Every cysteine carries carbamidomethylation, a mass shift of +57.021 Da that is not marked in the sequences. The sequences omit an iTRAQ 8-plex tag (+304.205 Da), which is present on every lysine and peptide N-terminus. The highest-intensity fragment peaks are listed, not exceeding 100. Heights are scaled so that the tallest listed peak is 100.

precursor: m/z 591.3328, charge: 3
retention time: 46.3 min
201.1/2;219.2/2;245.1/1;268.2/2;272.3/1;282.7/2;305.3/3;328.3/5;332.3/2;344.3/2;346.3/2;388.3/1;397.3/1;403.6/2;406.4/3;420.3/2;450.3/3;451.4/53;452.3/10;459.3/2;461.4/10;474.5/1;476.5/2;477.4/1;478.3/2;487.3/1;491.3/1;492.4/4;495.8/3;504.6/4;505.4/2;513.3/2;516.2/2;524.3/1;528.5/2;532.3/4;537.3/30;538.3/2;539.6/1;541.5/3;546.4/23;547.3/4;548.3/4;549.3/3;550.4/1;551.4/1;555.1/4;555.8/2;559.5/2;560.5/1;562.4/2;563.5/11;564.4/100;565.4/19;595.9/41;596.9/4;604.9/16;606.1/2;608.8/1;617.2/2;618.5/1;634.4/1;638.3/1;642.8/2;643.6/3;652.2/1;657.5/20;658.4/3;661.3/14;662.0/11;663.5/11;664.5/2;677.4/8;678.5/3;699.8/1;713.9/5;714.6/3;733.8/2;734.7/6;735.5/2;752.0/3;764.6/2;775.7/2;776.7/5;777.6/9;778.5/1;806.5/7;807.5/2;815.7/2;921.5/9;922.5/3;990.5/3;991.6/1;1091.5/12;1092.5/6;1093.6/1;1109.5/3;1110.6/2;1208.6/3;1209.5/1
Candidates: {"TGDVEDSTVLK": 0.99}
Mods: only the fixed ones
Formula: C62[13C]14H130N18[15N]2O27
Share of listed intensity explained: 63%
Neutral mass: 1770.977 Da
Ions assigned: 564.4 -> y2; 451.4 -> y1; 595.9 -> b9-H2O++; 546.4 -> y2-H2O or b8-H2O++; 565.4 -> y2 M+1; 604.9 -> b9++; 661.3 -> b10++; 1091.5 -> b8-H2O; 663.5 -> y3; 461.4 -> b6++; 452.3 -> y1 M+1; 921.5 -> b6; 677.4 -> b4; 806.5 -> b5; 1092.5 -> b8-H2O M+1; 548.3 -> y7++; 495.8 -> b7-H2O++; 1208.6 -> b9; 1109.5 -> b8; 678.5 -> b4 M+1; 406.4 -> b1; 990.5 -> b7-H2O; 922.5 -> b6 M+1; 282.7 -> y2++; 764.6 -> y4; 332.3 -> y3++; 664.5 -> y3 M+1; 1110.6 -> b8 M+1; 807.5 -> b5 M+1; 1209.5 -> b9 M+1; 991.6 -> b7-H2O M+1

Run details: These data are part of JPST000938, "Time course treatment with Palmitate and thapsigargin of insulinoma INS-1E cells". The origin of the sample is Rattus rattus. Conditions of this sample: material: INS-1E insulinoma cells; strain: INS-1E. Protease: trypsin. Acquisition details: instrument LTQ Orbitrap Velos, fragmentation CID. Fragments were measured at unit resolution, so match them within 0.5 m/z.